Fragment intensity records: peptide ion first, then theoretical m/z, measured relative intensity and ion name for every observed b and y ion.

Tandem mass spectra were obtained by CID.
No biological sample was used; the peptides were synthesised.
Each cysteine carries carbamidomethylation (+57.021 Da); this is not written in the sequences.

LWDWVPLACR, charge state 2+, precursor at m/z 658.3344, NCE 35
mz=300.171 int=7 (b2)
mz=335.150 int=3 (y2)
mz=406.187 int=3 (y3)
mz=415.198 int=8 (b3)
mz=519.271 int=1 (y4)
mz=601.277 int=12 (b4)
mz=616.324 int=100 (y5)
mz=700.345 int=49 (b5)
mz=715.392 int=15 (y6)
mz=797.398 int=1 (b6)
mz=901.471 int=9 (y7)
mz=910.482 int=2 (b7)
mz=981.519 int=3 (b8)
mz=1016.498 int=20 (y8)

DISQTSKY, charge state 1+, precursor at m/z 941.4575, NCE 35
mz=310.176 int=16 (y2)
mz=316.150 int=6 (b3)
mz=397.208 int=25 (y3)
mz=444.209 int=10 (b4)
mz=498.256 int=41 (y4)
mz=545.257 int=70 (b5)
mz=626.314 int=12 (y5)
mz=632.289 int=41 (b6)
mz=713.346 int=87 (y6)
mz=760.384 int=20 (b7)
mz=826.430 int=100 (y7)

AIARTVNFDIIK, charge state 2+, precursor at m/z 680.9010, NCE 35
mz=260.197 int=11 (y2)
mz=373.281 int=20 (y3)
mz=412.267 int=3 (b4)
mz=488.308 int=5 (y4)
mz=494.764 int=17 (b9++)
mz=513.314 int=1 (b5)
mz=551.306 int=6 (b10++)
mz=553.322 int=2 (y9++)
mz=588.840 int=12 (y10++)
mz=612.383 int=7 (b6)
mz=635.376 int=4 (y5)
mz=726.426 int=7 (b7)
mz=749.419 int=4 (y6)
mz=848.488 int=2 (y7)
mz=873.494 int=8 (b8)
mz=949.535 int=6 (y8)
mz=988.521 int=100 (b9)
mz=1101.605 int=89 (b10)
mz=1176.674 int=1 (y10)
mz=1214.689 int=57 (b11)